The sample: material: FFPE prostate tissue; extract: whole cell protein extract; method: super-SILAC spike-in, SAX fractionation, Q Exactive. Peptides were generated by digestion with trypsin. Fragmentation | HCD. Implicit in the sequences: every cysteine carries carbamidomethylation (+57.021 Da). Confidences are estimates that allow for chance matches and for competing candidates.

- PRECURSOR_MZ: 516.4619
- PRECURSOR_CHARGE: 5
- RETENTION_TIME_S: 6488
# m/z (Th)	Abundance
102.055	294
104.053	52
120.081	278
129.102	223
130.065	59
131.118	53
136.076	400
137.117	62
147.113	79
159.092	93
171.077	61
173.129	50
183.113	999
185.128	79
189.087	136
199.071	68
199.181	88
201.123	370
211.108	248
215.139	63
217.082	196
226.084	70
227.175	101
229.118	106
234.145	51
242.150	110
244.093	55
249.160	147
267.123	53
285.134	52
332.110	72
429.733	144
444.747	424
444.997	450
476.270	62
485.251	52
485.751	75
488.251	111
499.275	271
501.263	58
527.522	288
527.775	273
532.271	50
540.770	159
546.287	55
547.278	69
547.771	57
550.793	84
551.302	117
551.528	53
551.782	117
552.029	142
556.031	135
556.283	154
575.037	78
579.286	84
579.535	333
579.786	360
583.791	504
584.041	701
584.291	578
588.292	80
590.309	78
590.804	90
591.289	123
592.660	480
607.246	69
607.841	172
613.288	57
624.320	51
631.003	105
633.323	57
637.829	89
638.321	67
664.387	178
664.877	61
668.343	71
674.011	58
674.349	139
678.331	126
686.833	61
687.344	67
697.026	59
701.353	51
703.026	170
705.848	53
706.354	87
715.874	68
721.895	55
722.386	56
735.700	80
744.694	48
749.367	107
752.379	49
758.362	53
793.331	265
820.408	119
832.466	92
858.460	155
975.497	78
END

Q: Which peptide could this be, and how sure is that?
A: EVENSEDPKFREAVKAASDELSK, almost certain

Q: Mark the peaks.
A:
ion	m/z
y1	147.113
y2	234.145
y4	476.270
y6	678.331
y7	749.367
y8	820.408
y12²⁺	624.320
y16³⁺	592.660
y17³⁺	631.003
y18³⁺	674.011
y19³⁺	703.026
b2	229.118
y1-H2O	129.102
b2-H2O	211.108
a1	102.055
a2	201.123
int. SED	332.110
int. DPKF	488.251
immonium F	120.081